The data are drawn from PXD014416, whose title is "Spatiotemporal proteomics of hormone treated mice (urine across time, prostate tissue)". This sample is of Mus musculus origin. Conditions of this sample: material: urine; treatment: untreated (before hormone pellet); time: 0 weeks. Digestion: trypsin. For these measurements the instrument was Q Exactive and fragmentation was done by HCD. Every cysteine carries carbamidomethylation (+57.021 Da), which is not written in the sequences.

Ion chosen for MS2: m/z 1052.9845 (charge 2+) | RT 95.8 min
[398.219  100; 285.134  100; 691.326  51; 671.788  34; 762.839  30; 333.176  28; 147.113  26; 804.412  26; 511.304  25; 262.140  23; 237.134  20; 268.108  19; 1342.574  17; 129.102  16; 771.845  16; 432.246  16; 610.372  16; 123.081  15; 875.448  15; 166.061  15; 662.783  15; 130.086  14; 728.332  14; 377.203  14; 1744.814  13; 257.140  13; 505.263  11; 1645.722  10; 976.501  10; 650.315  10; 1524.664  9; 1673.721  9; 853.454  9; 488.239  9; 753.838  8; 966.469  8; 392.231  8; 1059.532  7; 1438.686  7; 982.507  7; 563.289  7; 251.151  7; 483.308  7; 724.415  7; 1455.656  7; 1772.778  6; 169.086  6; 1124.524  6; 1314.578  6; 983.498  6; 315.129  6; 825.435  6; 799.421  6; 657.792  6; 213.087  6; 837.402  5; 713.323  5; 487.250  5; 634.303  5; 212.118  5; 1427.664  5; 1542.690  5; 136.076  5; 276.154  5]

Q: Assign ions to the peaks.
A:
mz,ion
147.113,y1 +K
262.140,y2 +D
333.176,y3 +A
432.246,y4 +V
563.289,y5 +M
650.315,y6 +S
237.134,b2 +VH
966.469,b8
1342.574,b11 +CSE
671.788,b11²⁺
1455.656,b12 +L
728.332,b12²⁺
1542.690,b13 +S
771.845,b13²⁺
1673.721,b14 +M
1772.778,b15 +V
129.102,y1-H2O
130.086,y1-NH3
662.783,b11-H2O²⁺
1524.664,b13-H2O
762.839,b13-H2O²⁺
1314.578,a11
1427.664,a12
1645.722,a14

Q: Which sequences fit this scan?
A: VHTVRDEECSELSMVADK
Match confidence: 99%

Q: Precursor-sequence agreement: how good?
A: Computed m/z 1052.9855, giving -1.0 ppm error.

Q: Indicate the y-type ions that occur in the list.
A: y1, y2, y3, y4, y5 and y6.

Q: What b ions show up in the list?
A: b2, b8, b11, b12, b13, b14 and b15.